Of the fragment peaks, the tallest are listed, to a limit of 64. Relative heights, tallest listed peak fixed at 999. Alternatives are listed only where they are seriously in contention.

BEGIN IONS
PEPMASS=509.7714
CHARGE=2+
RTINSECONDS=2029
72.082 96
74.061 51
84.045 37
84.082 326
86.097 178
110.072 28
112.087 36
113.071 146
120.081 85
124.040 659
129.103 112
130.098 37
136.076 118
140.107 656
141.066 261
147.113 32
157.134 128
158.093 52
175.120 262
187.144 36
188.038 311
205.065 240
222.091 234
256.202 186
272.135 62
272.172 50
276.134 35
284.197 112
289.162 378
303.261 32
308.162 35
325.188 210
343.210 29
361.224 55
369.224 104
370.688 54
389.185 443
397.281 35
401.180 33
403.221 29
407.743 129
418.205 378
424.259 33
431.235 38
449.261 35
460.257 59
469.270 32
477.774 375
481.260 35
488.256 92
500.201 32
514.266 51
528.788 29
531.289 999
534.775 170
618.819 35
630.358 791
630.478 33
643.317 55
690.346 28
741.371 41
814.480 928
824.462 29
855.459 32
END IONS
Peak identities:
y_1 +R: 175.12
y_2 +N: 289.16
y_3 +E: 418.21
y_4 +I: 531.29
y_5 +V: 630.36
y_6 +K[Propionyl]: 814.48
y_6 2+: 407.74
y_7 2+ +M[Oxidation]: 481.26
b_2 +GM[Oxidation]: 205.07
b_3 +K[Propionyl]: 389.19
b_4 +V: 488.26
y_1-NH3: 158.09
y_2-NH3: 272.14
y_3-NH3: 401.18
y_4-NH3: 514.27
y_7-CH4SO 2+: 449.26
b_2-CH4SO: 141.07
b_3-CH4SO: 325.19
b_4-CH4SO: 424.26
a_4: 460.26
prec-CH4SO 2+: 477.77
K[Propionyl]V-CO internal: 256.20
K[Propionyl]V internal: 284.20
K[Propionyl]VI internal: 397.28
M[Oxidation]K[Propionyl]V internal: 431.24
V immonium: 72.08
E-H2O immonium: 84.05
L/I immonium: 86.10
R-NH3 immonium: 112.09
Peptide: GM[Oxidation]K[Propionyl]VIENR
Certainty: 90%
PTMs: oxidation on M2 and propionylation on K3
Calculated monoisotopic mass: 1017.5277 Da
Explained intensity: 63%
Cleavages seen: 7 of 7
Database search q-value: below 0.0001
Observed mass: 1017.528 Da
Residues whose order the peaks leave open: none

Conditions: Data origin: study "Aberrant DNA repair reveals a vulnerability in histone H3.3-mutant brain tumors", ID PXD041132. Sample origin: Homo sapiens. Experimental condition: strain: U2OS; material: cells (histone gel bands from total extract). The digest was prepared with trypsin. Instrument: Q Exactive HF (fragmentation by HCD).